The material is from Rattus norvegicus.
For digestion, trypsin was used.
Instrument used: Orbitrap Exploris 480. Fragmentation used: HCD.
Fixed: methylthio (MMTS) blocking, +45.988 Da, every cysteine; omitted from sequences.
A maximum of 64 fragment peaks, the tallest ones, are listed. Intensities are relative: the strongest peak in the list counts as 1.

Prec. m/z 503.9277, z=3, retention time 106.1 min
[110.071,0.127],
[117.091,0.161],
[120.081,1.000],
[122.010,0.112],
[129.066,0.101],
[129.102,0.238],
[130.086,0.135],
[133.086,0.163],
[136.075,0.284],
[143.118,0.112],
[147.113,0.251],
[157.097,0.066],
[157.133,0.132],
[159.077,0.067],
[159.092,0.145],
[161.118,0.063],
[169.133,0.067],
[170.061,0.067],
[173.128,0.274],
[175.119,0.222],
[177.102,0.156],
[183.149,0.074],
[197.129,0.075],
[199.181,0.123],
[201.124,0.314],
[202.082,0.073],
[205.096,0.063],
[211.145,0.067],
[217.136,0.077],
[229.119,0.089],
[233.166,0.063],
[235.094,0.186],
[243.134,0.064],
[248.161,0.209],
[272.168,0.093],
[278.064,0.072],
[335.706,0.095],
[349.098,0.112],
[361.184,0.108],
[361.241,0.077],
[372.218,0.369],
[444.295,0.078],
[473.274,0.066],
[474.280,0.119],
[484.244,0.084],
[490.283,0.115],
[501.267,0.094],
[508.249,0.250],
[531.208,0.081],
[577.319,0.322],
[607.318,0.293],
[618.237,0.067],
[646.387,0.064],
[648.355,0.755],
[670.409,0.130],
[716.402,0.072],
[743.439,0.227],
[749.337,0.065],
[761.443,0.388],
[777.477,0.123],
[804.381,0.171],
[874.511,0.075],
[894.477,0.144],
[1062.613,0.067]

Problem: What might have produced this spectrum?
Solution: AGCAVTSLLASELTK
Confidence: very strong, 99%

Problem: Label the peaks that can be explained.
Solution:
129.066,b2
129.102,y1-H2O
130.086,y1-NH3
147.113,y1
248.161,y2
278.064,b3
349.098,b4
361.241,y3
372.218,y7-H2O^2
490.283,y4
531.208,b6-H2O
577.319,y5
618.237,b7-H2O
648.355,y6
743.439,y7-H2O
749.337,b8
761.443,y7
874.511,y8
1062.613,y10

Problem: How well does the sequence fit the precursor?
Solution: Error +2.3 ppm vs. calculated m/z 503.9266.

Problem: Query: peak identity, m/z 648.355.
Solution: It is y6 at m/z 648.355: the last 6 residues (ASELTK), charge 1+.

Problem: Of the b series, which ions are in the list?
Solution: b2, b3, b4 and b8.